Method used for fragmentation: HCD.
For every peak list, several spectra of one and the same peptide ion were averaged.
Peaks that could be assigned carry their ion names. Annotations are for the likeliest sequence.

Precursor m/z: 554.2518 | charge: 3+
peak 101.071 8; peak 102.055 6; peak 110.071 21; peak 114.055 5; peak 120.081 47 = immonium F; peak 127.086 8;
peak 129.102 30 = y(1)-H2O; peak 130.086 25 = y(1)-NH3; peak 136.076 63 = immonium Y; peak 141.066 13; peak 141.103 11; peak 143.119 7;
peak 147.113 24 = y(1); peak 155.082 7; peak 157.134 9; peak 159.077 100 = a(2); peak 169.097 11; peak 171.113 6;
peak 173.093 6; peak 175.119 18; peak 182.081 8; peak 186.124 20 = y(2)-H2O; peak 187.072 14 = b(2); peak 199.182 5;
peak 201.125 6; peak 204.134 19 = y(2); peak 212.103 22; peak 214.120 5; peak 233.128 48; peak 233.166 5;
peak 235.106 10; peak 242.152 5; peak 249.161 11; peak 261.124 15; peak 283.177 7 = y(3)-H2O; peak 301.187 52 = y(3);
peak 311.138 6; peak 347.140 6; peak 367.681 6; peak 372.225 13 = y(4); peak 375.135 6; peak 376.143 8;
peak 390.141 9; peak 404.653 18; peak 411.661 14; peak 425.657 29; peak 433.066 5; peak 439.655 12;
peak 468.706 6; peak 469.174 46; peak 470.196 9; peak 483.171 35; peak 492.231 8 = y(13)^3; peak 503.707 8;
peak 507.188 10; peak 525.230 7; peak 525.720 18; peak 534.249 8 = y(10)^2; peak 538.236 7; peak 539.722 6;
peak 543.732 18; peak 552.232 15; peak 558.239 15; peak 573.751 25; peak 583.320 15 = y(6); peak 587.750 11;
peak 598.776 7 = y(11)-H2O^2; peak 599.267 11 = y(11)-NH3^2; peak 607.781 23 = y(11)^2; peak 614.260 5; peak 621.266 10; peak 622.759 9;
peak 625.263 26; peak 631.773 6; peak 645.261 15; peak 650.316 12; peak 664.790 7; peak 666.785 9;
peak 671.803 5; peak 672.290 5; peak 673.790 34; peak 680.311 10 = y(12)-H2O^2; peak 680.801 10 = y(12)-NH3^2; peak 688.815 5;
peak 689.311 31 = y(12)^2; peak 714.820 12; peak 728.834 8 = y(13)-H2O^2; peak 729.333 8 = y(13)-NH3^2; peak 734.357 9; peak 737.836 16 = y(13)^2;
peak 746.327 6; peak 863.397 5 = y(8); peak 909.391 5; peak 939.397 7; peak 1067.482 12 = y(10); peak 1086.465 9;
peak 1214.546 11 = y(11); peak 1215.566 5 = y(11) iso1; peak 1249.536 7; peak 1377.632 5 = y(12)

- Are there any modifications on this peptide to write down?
  Yes, specifically a potassium ion in place of a proton on E8.

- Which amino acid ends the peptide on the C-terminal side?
  Lysine (K)

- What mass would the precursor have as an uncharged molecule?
  1659.734 Da. Working: subtract the proton mass 1.00728 from the m/z, then multiply by 3.

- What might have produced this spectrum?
  DAPYFGFEIPNAPGK with a potassium ion in place of a proton (+37.956 Da); the site is not settled
Conf.: high, 99%
Other contenders: -